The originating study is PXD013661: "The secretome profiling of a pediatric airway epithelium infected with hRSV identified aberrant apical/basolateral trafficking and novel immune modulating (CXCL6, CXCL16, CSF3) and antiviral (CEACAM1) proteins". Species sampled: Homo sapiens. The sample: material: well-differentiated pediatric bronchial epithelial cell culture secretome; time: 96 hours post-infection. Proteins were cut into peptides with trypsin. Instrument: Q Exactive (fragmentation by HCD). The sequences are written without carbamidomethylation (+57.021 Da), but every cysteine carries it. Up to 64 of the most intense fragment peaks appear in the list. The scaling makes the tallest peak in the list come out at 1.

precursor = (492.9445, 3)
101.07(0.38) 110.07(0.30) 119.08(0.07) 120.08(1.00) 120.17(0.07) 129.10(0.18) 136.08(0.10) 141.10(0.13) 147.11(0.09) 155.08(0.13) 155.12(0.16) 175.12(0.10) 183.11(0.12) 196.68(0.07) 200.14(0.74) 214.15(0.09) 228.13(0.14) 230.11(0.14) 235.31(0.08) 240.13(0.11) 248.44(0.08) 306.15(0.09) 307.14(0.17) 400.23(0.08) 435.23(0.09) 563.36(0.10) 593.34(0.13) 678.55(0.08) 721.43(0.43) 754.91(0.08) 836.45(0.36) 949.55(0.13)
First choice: NLATQLDSAFIRK
Match probability: 0.99
Other contenders: none in contention
Modified residues: none; Precursor mass error: +1.4 ppm; Share of listed intensity explained: 63%; Backbone bonds with an ion: 6 of 12; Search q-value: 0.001; Protein's organism: Homo sapiens
Assignments:
  120.08 imm F
  200.14 a2
  721.43 y6
  101.07 imm Q
  836.45 y7
  129.10 y1-H2O
  228.13 b2
  230.11 TQ internal
  949.55 y8
  563.36 y4
  306.15 SAF internal
  147.11 y1